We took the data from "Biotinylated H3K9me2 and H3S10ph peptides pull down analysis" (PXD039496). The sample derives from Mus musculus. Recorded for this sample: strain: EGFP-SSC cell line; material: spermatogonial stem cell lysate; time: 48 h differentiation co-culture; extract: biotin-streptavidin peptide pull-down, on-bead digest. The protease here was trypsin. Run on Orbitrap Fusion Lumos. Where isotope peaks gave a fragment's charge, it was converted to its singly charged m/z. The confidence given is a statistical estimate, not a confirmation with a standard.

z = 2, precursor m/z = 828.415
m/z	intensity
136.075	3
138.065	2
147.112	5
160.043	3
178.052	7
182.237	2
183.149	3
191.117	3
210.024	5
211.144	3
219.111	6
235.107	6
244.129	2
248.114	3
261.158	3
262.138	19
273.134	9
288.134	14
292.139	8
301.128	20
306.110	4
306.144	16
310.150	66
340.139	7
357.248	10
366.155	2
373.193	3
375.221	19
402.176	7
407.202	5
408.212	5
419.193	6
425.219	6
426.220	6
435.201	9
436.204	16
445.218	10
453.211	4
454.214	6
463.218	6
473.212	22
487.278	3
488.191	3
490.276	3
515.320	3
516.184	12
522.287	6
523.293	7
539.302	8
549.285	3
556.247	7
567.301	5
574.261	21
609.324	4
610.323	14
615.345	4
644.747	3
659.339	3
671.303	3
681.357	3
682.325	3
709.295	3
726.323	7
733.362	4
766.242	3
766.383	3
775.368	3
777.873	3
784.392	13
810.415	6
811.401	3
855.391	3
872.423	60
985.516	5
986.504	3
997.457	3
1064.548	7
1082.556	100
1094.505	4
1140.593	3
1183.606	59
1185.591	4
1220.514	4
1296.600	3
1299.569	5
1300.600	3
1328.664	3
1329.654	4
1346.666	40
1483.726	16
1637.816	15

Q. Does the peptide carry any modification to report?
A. Yes. Reportable: carbamidomethylation on C9.

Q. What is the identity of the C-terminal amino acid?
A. The residue is lysine (K).

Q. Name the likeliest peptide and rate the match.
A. TAHYTPLPC[+57.0215]GSNPLK
Reliability: near certain
Close rivals: -

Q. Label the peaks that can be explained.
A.
ion	m/z
y1 +K	147.112
y3 +PL	357.248
y6 +GSN	615.345
y7 +C[+57.0215]	775.368
y8 +P	872.423
y9 +L	985.516
y10 +P	1082.556
y11 +T	1183.606
y12 +Y	1346.666
y13 +H	1483.726
y14++ +A	777.873
b3 +TAH	310.150
b4 +Y	473.212
b5 +T	574.261
b6 +P	671.303
b7 +L	784.392
b12	1299.569
y8-NH3	855.391
y10-H2O	1064.548
y12-H2O	1328.664
y12-NH3	1329.654
y13-H2O++	733.362
b3-H2O	292.139
b5-H2O	556.247
b7-H2O	766.383
a4	445.218
int PL-CO	183.149
int PL	211.144
int HY-CO	273.134
int HY	301.128
int HYT	402.176
int PC[+57.0215]GSN	516.184
imm(Y)	136.075

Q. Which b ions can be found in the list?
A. b3, b4, b5, b6, b7 and b12.